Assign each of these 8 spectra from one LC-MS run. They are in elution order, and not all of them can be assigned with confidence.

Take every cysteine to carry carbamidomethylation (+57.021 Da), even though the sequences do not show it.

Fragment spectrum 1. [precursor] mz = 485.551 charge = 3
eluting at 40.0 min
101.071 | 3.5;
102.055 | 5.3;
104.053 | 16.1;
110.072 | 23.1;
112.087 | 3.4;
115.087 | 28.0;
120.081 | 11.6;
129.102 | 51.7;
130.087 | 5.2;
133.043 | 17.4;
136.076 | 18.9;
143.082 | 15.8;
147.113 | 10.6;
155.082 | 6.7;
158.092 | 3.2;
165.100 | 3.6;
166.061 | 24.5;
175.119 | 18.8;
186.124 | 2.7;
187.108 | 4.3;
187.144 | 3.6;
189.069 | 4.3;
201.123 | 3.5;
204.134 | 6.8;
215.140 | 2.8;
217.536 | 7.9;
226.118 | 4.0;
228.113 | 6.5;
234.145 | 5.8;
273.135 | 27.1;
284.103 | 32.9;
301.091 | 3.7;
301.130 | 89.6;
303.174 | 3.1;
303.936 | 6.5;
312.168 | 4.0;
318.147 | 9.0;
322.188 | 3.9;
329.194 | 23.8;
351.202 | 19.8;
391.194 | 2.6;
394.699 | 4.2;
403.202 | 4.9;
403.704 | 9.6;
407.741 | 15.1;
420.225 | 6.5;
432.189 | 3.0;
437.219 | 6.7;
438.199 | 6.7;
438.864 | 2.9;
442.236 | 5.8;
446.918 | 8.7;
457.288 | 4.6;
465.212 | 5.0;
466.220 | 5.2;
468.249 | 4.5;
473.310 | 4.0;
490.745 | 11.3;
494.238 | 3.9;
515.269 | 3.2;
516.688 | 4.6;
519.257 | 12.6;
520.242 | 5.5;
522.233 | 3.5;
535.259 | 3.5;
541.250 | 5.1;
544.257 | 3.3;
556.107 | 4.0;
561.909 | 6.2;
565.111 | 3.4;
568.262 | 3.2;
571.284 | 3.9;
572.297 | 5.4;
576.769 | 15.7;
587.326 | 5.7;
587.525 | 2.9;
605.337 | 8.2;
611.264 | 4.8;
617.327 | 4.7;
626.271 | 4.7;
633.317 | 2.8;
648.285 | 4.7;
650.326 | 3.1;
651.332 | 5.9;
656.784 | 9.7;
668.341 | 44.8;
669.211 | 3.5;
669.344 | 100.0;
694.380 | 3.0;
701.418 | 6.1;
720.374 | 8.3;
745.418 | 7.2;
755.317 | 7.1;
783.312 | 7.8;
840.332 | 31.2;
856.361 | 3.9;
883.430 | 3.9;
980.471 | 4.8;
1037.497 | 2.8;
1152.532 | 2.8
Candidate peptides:
1. AACN[+0.9840]GPYDGKWSK: 99%
PTMs: deamidation on N4; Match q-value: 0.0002; Protein: Glyoxalase domain-containing protein 4 (Glod4, Q9CPV4); Measured neutral mass: 1453.631 Da; Order taken from the database: G9-K10
Annotated peaks: y1-H2O = 129.10; a2 = 115.09; immonium Y = 136.08; immonium C(cam) = 133.04; b2 = 143.08; y10 2+ = 576.77; y9 2+ = 519.26; y8 2+ = 490.75; y1 = 147.11; y11 2+ = 656.78; y6 = 720.37; y5 = 605.34; y3 = 420.23; y2 = 234.15; y5-H2O = 587.33; y1-NH3 = 130.09; y3-NH3 = 403.20; y7 = 883.43; y10-NH3 2+ = 568.26; y5 2+ = 303.17; y9 = 1037.50; y10 = 1152.53

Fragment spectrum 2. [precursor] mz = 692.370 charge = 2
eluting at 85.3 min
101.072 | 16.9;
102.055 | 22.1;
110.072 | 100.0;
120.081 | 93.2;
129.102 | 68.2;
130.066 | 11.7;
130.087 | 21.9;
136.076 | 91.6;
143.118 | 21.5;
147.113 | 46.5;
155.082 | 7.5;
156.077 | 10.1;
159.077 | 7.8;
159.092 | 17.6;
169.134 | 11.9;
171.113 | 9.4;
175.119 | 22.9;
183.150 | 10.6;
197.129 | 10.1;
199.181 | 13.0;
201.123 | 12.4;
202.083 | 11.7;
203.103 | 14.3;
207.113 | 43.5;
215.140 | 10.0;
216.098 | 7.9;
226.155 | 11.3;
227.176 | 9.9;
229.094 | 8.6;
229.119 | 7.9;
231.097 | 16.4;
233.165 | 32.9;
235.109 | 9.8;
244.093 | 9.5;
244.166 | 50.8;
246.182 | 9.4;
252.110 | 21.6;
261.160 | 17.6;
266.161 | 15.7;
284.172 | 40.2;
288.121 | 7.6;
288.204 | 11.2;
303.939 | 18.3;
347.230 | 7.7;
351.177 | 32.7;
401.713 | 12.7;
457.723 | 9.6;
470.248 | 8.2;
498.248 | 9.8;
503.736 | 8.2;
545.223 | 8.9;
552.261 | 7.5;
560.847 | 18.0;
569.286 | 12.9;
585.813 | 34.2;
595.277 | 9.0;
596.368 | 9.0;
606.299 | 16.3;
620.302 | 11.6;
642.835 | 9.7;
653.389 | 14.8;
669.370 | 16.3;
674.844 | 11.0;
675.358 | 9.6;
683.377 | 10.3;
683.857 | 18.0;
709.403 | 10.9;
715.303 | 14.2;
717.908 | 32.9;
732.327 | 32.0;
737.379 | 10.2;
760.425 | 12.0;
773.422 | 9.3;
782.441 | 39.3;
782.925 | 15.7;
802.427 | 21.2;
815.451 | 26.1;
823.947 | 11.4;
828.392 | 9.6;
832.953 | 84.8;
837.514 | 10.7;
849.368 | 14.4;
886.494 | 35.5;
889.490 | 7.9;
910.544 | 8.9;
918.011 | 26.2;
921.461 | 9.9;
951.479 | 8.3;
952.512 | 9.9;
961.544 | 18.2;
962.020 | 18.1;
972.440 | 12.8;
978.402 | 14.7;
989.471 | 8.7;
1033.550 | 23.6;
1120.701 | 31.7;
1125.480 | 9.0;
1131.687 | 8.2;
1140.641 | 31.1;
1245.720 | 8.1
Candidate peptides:
1. VNHFAPEELTVK: 99%
PTMs: none; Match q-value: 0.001; Protein: Heat shock protein beta-1 (Hspb1, P14602); Measured neutral mass: 1382.725 Da; Order taken from the database: P6-L9
Annotated peaks: immonium H = 110.07; immonium F = 120.08; y1-H2O = 129.10; y1 = 147.11; y8 = 886.49; y10 2+ = 585.81; b3 = 351.18; y7 = 815.45; y9 = 1033.55; immonium E = 102.06; y1-NH3 = 130.09; prec-NH3 2+ = 683.86; b5 = 569.29; b4 = 498.25; y11 2+ = 642.84; y2 = 246.18; y3 = 347.23; b5-NH3 = 552.26

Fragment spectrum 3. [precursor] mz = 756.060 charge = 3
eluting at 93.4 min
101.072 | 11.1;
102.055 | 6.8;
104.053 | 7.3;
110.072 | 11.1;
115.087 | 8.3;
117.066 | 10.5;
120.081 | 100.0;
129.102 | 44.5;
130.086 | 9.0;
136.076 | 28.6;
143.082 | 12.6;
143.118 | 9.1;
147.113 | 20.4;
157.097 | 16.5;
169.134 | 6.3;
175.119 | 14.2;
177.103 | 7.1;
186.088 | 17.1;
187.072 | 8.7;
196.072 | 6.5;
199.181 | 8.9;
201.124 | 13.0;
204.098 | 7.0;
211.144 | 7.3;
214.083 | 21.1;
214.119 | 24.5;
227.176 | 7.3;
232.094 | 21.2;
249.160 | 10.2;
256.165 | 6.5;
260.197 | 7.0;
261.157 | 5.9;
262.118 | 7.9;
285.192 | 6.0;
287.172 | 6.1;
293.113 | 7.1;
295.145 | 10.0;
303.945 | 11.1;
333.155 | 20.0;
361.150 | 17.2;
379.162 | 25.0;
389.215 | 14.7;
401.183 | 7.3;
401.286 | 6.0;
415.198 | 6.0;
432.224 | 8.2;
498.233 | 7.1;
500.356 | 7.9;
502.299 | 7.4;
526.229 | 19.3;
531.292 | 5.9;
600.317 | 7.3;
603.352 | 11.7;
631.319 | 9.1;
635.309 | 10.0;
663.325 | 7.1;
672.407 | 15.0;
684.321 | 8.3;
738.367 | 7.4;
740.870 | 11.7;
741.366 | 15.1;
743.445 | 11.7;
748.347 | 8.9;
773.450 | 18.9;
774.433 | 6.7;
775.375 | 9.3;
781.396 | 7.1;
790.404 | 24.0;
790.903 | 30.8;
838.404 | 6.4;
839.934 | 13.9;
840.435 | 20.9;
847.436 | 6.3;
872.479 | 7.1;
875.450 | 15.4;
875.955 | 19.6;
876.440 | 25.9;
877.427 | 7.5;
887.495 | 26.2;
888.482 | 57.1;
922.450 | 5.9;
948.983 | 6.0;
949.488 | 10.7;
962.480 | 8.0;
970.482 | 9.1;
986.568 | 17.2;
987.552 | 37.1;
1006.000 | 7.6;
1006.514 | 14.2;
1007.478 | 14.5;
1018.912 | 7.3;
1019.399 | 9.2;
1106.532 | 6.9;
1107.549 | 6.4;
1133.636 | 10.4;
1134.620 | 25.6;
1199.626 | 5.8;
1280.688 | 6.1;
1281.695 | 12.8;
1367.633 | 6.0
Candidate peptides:
1. GVVNFAVVIT[-18.0106]DGHVTGSPCGGIK: 30%
2. GVVNFAVVITDGHVT[-18.0106]GSPCGGIK: 30%
3. GVVNFAVVITD[-18.0106]GHVTGSPCGGIK: 25%
4. other: 15%
Protein: Collagen alpha-2(VI) chain (Col6a2, Q02788); Measured neutral mass: 2265.158 Da
Annotated peaks for the first candidate: immonium F = 120.08; a2 = 129.10; y16 2+ M+1 = 790.90; y16 2+ = 790.40; y17 2+ M+1 = 840.44; y1 = 147.11; NFA internal = 333.16; y18 2+ M+1 = 875.96; b2 = 157.10; y18 2+ = 875.45; y15 2+ M+1 = 741.37; y17 2+ = 839.93; y15 2+ = 740.87; immonium H = 110.07; y19 2+ M+1 = 949.49; y8 = 775.38; y6 = 631.32; y1-NH3 = 130.09; y14 2+ = 684.32; VNFA internal = 432.22; y20 2+ = 1006.00; y16-H2O 2+ = 781.40; y2 = 260.20; b3 = 256.17; y14 = 1367.63; y19 2+ = 948.98

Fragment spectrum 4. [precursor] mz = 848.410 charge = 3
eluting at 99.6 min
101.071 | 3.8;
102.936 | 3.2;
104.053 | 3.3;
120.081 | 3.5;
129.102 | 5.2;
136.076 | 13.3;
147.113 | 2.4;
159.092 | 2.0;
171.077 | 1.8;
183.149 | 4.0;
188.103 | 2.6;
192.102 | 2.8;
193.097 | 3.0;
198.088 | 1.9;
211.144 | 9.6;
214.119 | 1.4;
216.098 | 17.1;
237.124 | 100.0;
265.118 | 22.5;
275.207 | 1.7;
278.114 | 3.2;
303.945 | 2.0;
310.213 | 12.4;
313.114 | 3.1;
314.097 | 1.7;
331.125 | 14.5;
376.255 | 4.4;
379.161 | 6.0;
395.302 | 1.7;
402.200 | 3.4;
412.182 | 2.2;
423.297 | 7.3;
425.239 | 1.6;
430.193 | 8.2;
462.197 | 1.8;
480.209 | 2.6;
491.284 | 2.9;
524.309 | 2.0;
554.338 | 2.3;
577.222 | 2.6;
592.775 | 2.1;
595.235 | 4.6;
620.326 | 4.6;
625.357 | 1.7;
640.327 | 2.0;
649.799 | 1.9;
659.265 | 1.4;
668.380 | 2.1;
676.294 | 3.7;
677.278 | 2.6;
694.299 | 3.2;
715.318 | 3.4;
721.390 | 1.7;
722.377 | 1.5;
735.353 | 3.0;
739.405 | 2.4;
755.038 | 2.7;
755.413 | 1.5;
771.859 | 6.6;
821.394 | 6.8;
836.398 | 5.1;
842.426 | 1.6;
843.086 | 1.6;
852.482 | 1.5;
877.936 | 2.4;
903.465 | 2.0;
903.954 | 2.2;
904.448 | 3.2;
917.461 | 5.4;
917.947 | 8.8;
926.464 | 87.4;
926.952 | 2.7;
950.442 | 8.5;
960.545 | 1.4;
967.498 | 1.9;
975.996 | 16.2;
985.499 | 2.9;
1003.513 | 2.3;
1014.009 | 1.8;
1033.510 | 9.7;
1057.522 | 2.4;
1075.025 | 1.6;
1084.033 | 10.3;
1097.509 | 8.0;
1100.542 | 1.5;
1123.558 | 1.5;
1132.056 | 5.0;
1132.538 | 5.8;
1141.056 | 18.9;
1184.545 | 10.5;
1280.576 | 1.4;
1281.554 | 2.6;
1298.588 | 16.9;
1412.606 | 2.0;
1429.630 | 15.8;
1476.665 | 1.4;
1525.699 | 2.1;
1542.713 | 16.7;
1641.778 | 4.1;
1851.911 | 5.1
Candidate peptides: none found
Measured neutral mass: 2542.208 Da

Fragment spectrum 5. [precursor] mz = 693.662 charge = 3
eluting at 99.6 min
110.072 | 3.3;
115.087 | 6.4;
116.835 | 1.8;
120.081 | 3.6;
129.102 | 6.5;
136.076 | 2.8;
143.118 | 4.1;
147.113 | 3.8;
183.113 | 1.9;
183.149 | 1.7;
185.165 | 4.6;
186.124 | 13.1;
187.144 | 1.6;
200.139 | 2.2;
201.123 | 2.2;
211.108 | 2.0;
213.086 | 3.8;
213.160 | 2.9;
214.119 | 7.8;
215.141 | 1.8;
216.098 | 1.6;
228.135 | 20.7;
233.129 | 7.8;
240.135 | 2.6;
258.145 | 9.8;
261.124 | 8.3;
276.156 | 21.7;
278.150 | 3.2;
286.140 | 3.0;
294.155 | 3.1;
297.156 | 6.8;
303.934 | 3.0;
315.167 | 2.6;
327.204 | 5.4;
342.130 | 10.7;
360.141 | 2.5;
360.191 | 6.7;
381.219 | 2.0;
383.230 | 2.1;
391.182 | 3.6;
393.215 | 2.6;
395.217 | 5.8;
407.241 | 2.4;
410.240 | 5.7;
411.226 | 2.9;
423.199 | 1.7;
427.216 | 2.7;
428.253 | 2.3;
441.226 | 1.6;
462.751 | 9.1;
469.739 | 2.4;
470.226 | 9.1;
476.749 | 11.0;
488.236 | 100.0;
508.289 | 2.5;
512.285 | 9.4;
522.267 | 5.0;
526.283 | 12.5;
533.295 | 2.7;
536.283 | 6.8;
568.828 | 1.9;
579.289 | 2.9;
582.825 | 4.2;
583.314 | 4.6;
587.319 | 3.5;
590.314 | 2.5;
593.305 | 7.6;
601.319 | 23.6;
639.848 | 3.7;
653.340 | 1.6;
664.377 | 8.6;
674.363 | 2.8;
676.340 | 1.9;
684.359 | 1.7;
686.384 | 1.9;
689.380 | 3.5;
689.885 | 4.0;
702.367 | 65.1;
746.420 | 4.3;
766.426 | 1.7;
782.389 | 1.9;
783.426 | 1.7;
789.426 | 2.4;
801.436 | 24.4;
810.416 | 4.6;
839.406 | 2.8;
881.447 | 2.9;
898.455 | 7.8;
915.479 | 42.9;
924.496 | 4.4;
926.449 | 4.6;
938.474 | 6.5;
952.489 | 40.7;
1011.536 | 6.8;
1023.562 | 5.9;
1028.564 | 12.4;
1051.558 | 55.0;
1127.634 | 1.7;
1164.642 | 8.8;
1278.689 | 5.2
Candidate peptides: unknown
Measured neutral mass: 2077.964 Da

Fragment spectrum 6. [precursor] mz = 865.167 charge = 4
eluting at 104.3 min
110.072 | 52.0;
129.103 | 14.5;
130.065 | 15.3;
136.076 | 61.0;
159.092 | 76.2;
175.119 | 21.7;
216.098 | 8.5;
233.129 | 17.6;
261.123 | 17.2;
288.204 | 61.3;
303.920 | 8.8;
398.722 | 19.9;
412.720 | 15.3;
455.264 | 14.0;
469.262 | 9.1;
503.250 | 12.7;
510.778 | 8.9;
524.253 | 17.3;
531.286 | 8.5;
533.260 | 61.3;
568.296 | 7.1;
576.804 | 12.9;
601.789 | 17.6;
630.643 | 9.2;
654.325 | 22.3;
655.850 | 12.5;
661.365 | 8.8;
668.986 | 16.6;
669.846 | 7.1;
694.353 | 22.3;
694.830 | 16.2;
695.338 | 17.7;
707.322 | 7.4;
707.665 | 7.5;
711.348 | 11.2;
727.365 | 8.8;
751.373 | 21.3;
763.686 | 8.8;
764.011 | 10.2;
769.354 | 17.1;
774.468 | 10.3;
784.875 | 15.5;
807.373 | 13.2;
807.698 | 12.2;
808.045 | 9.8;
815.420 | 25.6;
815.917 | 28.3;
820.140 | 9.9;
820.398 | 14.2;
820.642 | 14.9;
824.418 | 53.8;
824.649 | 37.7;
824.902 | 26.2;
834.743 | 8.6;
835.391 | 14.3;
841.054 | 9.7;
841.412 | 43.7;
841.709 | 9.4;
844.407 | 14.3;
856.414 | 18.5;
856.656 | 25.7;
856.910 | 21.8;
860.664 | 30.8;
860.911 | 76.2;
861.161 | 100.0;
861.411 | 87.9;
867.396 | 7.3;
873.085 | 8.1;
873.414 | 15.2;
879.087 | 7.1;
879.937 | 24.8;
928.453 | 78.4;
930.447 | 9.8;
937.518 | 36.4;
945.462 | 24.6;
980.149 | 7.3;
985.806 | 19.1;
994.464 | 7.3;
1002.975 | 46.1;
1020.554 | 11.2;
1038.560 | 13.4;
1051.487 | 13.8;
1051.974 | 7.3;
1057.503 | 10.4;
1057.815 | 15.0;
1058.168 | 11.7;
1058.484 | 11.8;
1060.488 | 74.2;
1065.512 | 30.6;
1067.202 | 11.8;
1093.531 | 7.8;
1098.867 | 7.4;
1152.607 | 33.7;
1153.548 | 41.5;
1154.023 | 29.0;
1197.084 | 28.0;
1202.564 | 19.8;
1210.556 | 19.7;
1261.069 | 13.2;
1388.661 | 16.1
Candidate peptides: unassigned
Measured neutral mass: 3456.639 Da

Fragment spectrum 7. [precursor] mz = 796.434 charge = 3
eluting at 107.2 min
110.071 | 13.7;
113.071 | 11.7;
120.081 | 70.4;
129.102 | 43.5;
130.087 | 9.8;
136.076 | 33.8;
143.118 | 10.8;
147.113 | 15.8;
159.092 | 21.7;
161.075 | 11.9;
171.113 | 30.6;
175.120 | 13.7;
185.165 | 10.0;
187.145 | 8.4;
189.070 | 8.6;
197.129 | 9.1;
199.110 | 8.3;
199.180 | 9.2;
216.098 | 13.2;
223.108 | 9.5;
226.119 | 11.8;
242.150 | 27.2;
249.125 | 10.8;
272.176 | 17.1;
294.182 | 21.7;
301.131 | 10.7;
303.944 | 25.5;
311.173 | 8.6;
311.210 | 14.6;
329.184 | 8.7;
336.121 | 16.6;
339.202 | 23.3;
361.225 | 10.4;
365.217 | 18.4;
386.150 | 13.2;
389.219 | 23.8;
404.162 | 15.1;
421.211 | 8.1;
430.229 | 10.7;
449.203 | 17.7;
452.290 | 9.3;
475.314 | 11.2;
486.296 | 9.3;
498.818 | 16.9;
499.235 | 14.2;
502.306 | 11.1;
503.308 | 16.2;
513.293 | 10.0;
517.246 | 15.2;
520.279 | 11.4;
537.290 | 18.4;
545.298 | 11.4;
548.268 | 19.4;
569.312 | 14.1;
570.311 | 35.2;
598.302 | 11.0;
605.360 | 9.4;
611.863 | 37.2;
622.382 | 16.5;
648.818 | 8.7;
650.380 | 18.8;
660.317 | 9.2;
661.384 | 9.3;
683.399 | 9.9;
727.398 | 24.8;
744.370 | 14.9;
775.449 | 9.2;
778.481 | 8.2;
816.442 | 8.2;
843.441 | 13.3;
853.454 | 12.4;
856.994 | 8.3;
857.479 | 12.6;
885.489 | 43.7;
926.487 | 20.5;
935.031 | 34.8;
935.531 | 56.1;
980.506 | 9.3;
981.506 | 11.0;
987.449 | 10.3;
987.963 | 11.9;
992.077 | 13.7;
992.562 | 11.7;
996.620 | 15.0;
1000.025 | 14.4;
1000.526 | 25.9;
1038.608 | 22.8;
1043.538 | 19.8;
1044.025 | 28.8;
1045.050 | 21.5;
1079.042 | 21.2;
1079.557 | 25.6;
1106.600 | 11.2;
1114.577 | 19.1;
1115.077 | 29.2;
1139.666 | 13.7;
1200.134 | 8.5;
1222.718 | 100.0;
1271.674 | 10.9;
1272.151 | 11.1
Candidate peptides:
1. GMNTLVGYDLVPEPKIIDAALR via the M+2 peak: 99%
PTMs: none; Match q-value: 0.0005; Protein: Cytochrome c oxidase subunit 5A, mitochondrial (Cox5a, P12787); Measured neutral mass: 2386.280 Da (M+2 peak); Order taken from the database: G1-M2, N3-T4, D9-L10, P12-E13, P14-I17, D18-L21
Annotated peaks: y11 = 1222.72; y17 2+ M+1 = 935.53; y16 2+ = 885.49; y11 2+ = 611.86; y17 2+ = 935.03; immonium Y = 136.08; GYDL internal = 449.20; y9 2+ = 498.82; GYD internal = 336.12; b5 = 517.25; b4 = 404.16; y9 = 996.62; b5-H2O = 499.24; y1 = 175.12; b4-H2O = 386.15; a2 = 161.08; y5 = 545.30; b6-H2O = 598.30; y12 2+ = 661.38; y14 2+ = 775.45; NTL internal = 329.18; b2 = 189.07; NTL-H2O internal = 311.17; y15 2+ = 856.99

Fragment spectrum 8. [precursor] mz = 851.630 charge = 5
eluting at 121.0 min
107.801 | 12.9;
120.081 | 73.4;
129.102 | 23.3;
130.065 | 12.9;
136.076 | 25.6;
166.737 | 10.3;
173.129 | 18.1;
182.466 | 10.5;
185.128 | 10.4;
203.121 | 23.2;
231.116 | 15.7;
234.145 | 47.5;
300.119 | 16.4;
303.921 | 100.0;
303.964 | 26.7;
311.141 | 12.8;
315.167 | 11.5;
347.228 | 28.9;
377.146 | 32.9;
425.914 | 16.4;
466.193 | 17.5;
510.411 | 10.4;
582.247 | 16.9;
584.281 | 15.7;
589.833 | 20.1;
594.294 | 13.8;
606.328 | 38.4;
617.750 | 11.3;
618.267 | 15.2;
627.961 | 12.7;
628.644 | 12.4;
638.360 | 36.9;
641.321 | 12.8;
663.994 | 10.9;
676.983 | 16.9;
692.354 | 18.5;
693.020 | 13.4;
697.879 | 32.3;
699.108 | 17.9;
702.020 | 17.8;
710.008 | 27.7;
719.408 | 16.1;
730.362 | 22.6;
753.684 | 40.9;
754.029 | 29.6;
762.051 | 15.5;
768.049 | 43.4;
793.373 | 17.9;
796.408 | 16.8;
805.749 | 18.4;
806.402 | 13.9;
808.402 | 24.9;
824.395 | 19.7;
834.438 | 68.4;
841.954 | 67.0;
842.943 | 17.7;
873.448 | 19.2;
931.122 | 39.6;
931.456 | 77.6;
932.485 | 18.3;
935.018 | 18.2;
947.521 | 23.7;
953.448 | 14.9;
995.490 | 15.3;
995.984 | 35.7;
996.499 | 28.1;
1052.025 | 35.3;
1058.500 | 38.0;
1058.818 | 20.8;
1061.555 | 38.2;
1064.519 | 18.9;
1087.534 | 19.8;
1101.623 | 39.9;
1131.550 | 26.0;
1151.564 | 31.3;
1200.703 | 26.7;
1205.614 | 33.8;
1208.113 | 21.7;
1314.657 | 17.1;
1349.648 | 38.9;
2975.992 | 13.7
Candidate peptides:
1. FRPDMEEEEAKKLVSEAIAAGIFNDLGSGSNIDLCVISK via the M+1 peak: 85%
2. other: 15%
PTMs: only the fixed ones; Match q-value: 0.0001; Protein: Proteasome subunit beta type-7 (Psmb7, P70195); Measured neutral mass: 4253.114 Da (M+1 peak); Order taken from the database: F1-E9, K11-A17, A20-G21, F23-D25, G27-S28, G29-S30, C35-V36, S38-K39
Annotated peaks: b25 3+ M+1 = 931.46; immonium F = 120.08; y7 = 834.44; y2 = 234.15; b21 3+ = 768.05; b25 3+ = 931.12; y13 = 1349.65; y5 = 606.33; y9 = 1061.56; y19-H2O 2+ = 995.98; b18 2+ = 1052.03; y11 = 1205.61; FND internal = 377.15; b21 2+ = 1151.56; y3 = 347.23; y19-NH3 2+ = 996.50; y10-NH3 = 1131.55; y8 = 947.52; y1-H2O = 129.10; b22 2+ = 1208.11; b19 2+ = 1087.53; b22 3+ = 805.75; b13-H2O 2+ = 793.37; b9 2+ = 582.25; y6 = 719.41; b17 2+ = 995.49; SNI internal = 315.17; b10 2+ = 617.75; b17 3+ = 663.99

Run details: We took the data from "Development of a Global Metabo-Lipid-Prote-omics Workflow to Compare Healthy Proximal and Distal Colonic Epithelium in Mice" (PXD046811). The material is from Mus musculus. Peptides were produced with trypsin as the protease. Acquired on Q Exactive HF-X with HCD.